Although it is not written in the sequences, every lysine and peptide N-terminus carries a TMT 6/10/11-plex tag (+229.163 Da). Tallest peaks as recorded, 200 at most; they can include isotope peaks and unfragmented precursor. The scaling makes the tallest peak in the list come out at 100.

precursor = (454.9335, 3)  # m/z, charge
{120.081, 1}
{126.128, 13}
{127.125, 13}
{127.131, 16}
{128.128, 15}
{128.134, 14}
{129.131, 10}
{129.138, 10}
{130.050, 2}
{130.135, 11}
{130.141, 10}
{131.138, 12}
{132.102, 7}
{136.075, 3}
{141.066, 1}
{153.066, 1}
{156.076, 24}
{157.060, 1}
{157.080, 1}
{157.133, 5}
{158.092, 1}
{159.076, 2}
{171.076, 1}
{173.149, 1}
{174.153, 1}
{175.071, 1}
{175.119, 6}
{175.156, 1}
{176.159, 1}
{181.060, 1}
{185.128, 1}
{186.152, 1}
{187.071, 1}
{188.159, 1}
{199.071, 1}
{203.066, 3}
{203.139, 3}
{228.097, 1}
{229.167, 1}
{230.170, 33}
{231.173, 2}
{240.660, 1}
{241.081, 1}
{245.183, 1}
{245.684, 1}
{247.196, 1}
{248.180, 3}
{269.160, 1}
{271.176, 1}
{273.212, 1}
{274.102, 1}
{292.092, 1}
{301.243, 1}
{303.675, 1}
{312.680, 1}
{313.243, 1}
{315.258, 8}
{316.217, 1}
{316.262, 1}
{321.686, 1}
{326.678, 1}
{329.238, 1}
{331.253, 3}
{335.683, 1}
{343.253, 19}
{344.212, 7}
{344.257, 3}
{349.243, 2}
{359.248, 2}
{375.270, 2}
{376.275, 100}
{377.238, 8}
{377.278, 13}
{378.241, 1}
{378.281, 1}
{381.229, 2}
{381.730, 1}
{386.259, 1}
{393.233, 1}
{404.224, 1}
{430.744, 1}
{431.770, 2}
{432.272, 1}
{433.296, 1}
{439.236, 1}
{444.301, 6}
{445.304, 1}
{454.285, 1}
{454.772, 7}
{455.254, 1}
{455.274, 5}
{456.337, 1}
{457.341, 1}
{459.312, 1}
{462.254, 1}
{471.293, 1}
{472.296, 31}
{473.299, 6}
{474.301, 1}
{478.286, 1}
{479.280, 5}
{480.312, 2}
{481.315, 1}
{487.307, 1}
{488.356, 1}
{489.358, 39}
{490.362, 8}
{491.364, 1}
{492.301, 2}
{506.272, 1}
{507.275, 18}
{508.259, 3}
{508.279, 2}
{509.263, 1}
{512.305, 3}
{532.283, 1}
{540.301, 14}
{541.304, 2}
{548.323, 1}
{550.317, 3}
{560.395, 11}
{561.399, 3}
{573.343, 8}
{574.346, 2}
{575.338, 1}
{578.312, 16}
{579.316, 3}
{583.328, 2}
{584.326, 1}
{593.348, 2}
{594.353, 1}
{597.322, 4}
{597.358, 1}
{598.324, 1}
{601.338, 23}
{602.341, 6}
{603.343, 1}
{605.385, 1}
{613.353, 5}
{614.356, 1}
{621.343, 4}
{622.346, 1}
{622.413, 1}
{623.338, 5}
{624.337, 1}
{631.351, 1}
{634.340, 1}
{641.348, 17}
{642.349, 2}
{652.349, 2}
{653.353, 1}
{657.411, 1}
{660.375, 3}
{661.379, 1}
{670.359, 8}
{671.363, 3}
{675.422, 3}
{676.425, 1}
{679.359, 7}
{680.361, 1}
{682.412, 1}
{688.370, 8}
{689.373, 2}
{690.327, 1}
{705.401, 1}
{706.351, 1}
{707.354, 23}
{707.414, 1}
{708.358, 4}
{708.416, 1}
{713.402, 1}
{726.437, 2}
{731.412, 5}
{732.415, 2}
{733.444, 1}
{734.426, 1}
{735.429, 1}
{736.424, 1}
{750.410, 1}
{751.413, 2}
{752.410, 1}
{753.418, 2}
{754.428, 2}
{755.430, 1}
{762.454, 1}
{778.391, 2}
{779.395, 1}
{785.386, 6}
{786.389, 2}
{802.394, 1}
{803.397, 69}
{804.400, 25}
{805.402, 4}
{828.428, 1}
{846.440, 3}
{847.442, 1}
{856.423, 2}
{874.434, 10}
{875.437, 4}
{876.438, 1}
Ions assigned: y(1) (376.275); y(2) (489.358); y(2)^2 (245.183); y(3) (560.395); y(4) (675.422); y(5) (762.454); b(1) (343.253); b(2) (472.296); b(3) (601.338); b(4) (688.370); b(5) (803.397); b(6) (874.434); y(1)-NH3 (359.248); y(4)-H2O (657.411); b(3)-H2O (583.328); b(4)-H2O (670.359); b(5)-H2O (785.386); b(6)-H2O (856.423); a(1) (315.258); a(2) (444.301); a(3) (573.343); a(4) (660.375); a(6) (846.440); int(AL-CO) (157.133); int(DA-CO) (159.076); int(SD-CO) (175.071); int(AL) (185.128); int(DA) (187.071); int(SD) (203.066); int(SDA) (274.102); tag ion (230.170); reporter ion (126.128); reporter ion (127.125); reporter ion (127.131); reporter ion (128.128); reporter ion (128.134); reporter ion (129.131); reporter ion (129.138); reporter ion (130.135); reporter ion (130.141); reporter ion (131.138); tag ion iso1 (231.173); y(2)^2 iso1 (245.684); a(1) iso1 (316.262); b(1) iso1 (344.257); y(1) iso1 (377.278); y(1) iso2 (378.281); a(2) iso1 (445.304); b(2) iso1 (473.299); b(2) iso2 (474.301); y(2) iso1 (490.362); y(2) iso2 (491.364); y(3) iso1 (561.399); a(3) iso1 (574.346); b(3)-H2O iso1 (584.326); b(3) iso1 (602.341); b(3) iso2 (603.343); a(4) iso1 (661.379); b(4)-H2O iso1 (671.363); y(4) iso1 (676.425); b(4) iso1 (689.373); b(5)-H2O iso1 (786.389); b(5) iso1 (804.400); b(5) iso2 (805.402); a(6) iso1 (847.442); b(6) iso1 (875.437); b(6) iso2 (876.438)
Likeliest peptide: LEESDALK
Estimated probability: 98%
PTMs: only the fixed ones
Calculated monoisotopic mass: 1361.7808 Da
Bonds covered: 7 of 7
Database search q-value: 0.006
Measured neutral mass: 1361.779 Da
Order not shown by the fragments: none

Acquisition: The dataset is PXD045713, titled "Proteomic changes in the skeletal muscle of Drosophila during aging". Species sampled: Drosophila melanogaster. Conditions of this sample: run type: fraction series; strain: w1118; material: thorax (skeletal muscle), male; mixed conditions: age 1 week and 8 weeks; fraction: 5. Digestion enzyme: trypsin. Note that the data were acquired on Orbitrap Fusion with HCD fragmentation.